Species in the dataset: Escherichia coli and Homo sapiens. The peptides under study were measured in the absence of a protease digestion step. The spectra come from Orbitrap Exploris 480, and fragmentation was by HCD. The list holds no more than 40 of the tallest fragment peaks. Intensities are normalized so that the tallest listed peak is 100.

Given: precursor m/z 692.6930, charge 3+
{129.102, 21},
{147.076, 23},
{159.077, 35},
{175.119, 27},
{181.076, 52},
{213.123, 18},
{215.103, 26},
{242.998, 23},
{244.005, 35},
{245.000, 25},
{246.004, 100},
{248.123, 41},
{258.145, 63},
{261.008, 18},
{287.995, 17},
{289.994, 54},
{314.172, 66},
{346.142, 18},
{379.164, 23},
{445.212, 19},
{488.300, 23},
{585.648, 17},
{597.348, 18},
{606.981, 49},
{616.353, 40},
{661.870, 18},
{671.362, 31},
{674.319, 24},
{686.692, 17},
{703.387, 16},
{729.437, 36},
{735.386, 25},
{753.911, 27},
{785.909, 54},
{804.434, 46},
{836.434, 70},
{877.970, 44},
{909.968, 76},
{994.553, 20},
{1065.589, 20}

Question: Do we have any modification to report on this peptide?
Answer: Yes, the peptide is modified: oxidation on M7.

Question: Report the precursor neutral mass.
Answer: 2075.057 Da, calculated as (m/z − 1.00728) × 3.

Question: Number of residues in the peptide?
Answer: 20 residues in total.

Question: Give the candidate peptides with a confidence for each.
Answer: TGVFTTM[+15.9949]EKAGAHLQGGAKR (99%)

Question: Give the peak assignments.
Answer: b2 at 159.077 | y1 at 175.119 | b3 at 258.145 | y12(2+) at 597.348 | y17(3+) at 606.981 | y6 at 616.353 | y13(2+) at 661.870 | precursor-CH4SO(3+) at 671.362 | b13(2+) at 674.319 | precursor-H2O(3+) at 686.692 | y14-CH4SO(2+) at 703.387 | y7 at 729.437 | y14(2+) at 735.386 | y15-CH4SO(2+) at 753.911 | y15(2+) at 785.909 | y16-CH4SO(2+) at 804.434 | y16(2+) at 836.434 | y17-CH4SO(2+) at 877.970 | y17(2+) at 909.968 | y10 at 994.553 | y11 at 1065.589